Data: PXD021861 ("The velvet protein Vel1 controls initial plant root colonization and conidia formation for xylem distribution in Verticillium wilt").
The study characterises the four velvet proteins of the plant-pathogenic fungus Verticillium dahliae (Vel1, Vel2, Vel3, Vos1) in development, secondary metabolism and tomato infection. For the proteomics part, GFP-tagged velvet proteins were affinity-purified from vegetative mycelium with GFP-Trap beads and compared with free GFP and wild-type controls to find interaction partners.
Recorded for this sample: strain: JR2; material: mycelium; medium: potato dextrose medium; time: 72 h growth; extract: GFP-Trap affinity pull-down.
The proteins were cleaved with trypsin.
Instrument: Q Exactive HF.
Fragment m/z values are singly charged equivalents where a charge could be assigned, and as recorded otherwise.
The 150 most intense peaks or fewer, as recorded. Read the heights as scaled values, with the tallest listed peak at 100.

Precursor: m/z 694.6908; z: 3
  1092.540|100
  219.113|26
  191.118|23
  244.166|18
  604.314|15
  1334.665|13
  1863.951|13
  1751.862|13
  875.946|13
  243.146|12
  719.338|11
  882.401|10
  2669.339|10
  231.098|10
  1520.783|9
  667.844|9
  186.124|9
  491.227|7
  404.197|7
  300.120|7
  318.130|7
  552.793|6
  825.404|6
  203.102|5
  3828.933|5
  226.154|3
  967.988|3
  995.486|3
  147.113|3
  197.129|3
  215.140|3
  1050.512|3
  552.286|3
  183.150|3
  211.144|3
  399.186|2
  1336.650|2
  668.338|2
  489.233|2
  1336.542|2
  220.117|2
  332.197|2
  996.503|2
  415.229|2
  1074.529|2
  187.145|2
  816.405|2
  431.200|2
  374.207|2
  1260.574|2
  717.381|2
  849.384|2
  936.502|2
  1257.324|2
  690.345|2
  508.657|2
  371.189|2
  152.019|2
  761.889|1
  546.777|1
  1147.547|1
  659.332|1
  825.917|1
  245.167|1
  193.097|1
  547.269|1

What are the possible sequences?
FAITESVGGKPLYDLSC[Carbamidomethyl]PK, 99%

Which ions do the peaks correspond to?
147.113: y1 +K | 244.166: y2 +P | 404.197: y3 +C[Carbamidomethyl] | 491.227: y4 +S | 604.314: y5 +L | 719.338: y6 +D | 882.401: y7 +Y | 995.486: y8 +L | 1092.540: y9 +P | 546.777: y9^2+ | 1334.665: y12 +GGK | 667.844: y12^2+ | 717.381: y13^2+ +V | 1520.783: y14 +S | 825.404: y15^2+ +E | 875.946: y16^2+ +T | 1863.951: y17 +I | 967.988: y18^2+ +A | 219.113: b2 +FA | 332.197: b3 +I | 226.154: y2-H2O | 1074.529: y9-H2O | 659.332: y12-NH3^2+ | 816.405: y15-H2O^2+ | 415.229: b4-H2O | 191.118: a2 | 183.150: internal PL-CO | 186.124: internal GK | 187.145: internal IT-CO | 197.129: internal IT-H2O | 203.102: internal TE-CO | 211.144: internal PL | 215.140: internal IT | 231.098: internal TE | 243.146: internal GGK | 300.120: internal TES-H2O | 318.130: internal TES | 374.207: internal PLY | 489.233: internal PLYD | 220.117: b2 M+1 | 245.167: y2 M+1

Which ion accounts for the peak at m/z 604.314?
m/z 604.314 represents y5, namely the last 5 residues (LSCPK), charge 1+.

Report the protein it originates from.
Glucan 1,3-beta-glucosidase (VDGE_09510, A0A444RKP5), residues 296 to 314 (not unique: other genes encoding it, 1).

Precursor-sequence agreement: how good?
theoretical_mz=694.6907; error=+0.1 ppm.

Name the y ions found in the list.
y1, y2, y3, y4, y5, y6, y7, y8, y9, y12, y13, y14, y15, y16, y17 and y18.